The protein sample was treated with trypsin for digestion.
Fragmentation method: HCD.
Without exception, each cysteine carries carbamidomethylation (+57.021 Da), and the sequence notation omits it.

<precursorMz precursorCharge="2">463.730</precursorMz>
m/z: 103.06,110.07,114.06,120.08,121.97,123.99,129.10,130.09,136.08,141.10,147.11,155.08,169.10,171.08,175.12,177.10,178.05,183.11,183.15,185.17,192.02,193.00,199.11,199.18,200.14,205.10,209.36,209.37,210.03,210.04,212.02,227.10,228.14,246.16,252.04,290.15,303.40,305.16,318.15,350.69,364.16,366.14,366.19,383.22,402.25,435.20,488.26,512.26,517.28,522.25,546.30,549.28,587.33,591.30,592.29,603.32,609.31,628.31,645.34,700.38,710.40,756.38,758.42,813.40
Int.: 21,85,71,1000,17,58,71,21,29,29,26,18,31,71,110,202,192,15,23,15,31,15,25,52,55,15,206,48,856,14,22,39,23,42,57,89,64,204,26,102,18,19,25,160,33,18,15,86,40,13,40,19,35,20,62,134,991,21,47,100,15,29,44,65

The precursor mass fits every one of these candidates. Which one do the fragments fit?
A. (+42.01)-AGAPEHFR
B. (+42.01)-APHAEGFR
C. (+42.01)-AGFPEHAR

C
A count of matched b and y ions gives 5 for A, 4 for B and 11 for C.

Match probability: 0.99
What each peak is: imm(H) = 110.07; b1 = 114.06; imm(F) = 120.08; b2 = 171.08; y1 = 175.12; GF-CO internal = 177.10; PE-CO internal = 199.11; GF internal = 205.10; PE internal = 227.10; y2 = 246.16; a3 = 290.15; y5²⁺ = 305.16; b3 = 318.15; PEH internal = 364.16; y3-NH3 = 366.19; y3 = 383.22; PEHA internal = 435.20; y4 = 512.26; y5-H2O = 591.30; y5-NH3 = 592.29; y5 = 609.31; y6 = 756.38; y7 = 813.40